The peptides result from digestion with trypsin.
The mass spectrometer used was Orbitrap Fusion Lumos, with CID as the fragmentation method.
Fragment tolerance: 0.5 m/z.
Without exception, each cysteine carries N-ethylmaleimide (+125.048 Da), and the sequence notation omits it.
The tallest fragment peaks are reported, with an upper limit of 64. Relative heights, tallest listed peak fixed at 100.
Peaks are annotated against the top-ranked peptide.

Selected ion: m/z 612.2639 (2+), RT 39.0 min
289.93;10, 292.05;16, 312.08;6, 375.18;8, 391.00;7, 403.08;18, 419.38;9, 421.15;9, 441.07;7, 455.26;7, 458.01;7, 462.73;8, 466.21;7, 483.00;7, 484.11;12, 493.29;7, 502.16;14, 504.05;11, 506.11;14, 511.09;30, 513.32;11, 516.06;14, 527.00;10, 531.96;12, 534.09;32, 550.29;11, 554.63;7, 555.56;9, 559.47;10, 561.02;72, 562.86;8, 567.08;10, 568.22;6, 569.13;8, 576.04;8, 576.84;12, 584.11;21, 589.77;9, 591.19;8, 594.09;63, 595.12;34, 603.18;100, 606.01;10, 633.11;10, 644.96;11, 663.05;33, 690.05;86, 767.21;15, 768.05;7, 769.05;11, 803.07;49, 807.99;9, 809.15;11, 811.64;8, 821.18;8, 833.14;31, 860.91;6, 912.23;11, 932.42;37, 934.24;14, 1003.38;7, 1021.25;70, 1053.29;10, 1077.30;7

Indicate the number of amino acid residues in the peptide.
11 residues long.

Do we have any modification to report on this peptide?
No modifications to list.

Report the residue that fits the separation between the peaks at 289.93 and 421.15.
Here the gap is 131.22, a match for methionine (M) with its residue mass of 131.04.

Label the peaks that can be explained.
289.93 is y2 +DR, 421.15 is y3 +M, 821.18 is y7, 1021.25 is y9 +AE, 511.09 is y9++, 403.08 is b4, 502.16 is b5 +V, 934.24 is b9, 1003.38 is y9-H2O, 484.11 is b5-H2O, 375.18 is a4

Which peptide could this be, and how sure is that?
SDAEVTEAMDR (95%)